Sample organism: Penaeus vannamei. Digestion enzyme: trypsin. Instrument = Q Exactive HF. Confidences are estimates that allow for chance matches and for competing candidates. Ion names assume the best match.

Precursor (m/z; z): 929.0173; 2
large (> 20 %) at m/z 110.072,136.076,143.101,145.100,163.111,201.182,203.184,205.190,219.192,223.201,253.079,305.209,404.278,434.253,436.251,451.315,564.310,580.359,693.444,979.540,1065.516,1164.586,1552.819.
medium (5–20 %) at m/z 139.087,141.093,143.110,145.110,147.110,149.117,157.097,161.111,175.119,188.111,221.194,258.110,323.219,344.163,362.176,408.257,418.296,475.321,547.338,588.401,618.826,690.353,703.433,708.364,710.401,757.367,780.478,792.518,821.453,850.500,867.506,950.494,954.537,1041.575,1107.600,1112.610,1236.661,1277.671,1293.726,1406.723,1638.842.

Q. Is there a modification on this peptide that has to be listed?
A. Yes, it has an iTRAQ 8-plex tag on the N-terminus and an iTRAQ 8-plex tag on K11.

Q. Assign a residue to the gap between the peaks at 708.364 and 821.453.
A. The gap is 113.089, which matches leucine or isoleucine (L/I), residue mass 113.084.

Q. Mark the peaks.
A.
mz,ion
408.257,a_1+
436.251,b_1+
451.315,y_1+
564.310,b_2+
580.359,y_2+
690.353,b_4-H2O+
693.444,y_3+
708.364,b_4+
792.518,y_4+
821.453,b_5+
950.494,b_6+
1065.516,b_7+
1164.586,b_8+
1277.671,b_9+
1293.726,y_9+
1406.723,b_10+

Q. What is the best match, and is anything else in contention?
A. [+304.2054]-MQGSIEDVIEK[+304.2054]
Posterior probability: 99%

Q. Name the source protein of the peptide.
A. ATP synthase subunit beta (D2CNK5), residues 506 to 516 (other genes whose proteins hold it: 2).

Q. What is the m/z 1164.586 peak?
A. m/z 1164.586 is labelled b_8+, which refers to the first 8 residues (MQGSIEDV), charge 1+.